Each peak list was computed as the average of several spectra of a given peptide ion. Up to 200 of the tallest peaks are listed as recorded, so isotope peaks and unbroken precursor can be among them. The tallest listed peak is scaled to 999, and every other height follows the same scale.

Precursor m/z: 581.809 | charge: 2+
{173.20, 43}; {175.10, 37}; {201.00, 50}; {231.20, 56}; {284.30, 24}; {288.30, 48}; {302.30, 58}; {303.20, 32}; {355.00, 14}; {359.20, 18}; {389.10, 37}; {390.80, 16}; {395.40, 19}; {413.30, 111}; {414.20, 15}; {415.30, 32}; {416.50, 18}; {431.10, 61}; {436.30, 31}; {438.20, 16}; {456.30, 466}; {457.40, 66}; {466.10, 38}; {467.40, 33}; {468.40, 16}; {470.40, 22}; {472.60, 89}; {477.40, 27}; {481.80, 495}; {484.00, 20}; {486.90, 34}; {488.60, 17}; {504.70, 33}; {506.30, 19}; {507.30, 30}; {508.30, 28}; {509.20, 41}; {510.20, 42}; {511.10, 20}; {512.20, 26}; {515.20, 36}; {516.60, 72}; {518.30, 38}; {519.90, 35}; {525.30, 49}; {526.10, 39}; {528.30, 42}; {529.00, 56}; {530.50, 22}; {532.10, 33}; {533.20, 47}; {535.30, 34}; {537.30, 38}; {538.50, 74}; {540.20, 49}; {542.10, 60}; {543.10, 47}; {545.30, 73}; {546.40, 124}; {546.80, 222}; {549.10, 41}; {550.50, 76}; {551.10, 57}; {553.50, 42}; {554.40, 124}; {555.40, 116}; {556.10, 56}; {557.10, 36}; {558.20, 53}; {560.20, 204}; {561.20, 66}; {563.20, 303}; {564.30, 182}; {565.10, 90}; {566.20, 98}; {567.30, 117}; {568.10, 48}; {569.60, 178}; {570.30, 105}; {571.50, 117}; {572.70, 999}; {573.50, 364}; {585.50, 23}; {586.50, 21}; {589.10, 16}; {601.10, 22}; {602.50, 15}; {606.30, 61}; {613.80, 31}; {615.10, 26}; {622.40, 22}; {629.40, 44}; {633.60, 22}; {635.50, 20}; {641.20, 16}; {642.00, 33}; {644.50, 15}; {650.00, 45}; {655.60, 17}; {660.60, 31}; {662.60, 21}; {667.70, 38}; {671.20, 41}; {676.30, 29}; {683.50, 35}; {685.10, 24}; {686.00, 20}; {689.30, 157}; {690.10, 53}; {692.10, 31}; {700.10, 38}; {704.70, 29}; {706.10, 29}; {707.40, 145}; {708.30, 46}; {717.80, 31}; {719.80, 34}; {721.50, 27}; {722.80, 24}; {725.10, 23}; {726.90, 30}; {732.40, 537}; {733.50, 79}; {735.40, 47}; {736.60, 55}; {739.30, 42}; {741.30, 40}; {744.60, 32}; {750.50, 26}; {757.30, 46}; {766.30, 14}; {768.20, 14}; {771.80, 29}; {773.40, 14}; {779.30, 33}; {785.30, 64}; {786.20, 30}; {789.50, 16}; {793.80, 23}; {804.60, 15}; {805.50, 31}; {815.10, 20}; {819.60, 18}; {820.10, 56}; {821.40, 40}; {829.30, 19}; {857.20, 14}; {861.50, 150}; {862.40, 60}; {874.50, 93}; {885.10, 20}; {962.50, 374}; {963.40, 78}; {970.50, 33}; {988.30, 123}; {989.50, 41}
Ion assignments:
175.10 → y1
288.30 → y2
359.20 → y3
456.30 → y4
732.40 → y6
861.50 → y7
962.50 → y8
481.80 → y8++
707.40 → b6
567.30 → y5-H2O
413.30 → b4-H2O
560.20 → b5-H2O
689.30 → b6-H2O
970.50 → b9-H2O
572.70 → parent-H2O++
414.20 → b4-H2O iso1
457.40 → y4 iso1
561.20 → b5-H2O iso1
708.30 → b6 iso1
733.50 → y6 iso1
862.40 → y7 iso1
963.40 → y8 iso1
Assignment: SITEFEPAIR (high)
Modified residues: none | Elemental formula: C52H83N13O17 | Calculated monoisotopic mass: 1161.6030 Da | Share of listed intensity explained: 40% | Backbone bonds with an ion: 7 of 9 | Protein's organism: Schizosaccharomyces pombe | Order taken from the database: S1-I2, F5-E6

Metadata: The biological material was derived from Schizosaccharomyces pombe. Fragmentation mode: CID. Fragment m/z values are accurate only to about 0.5.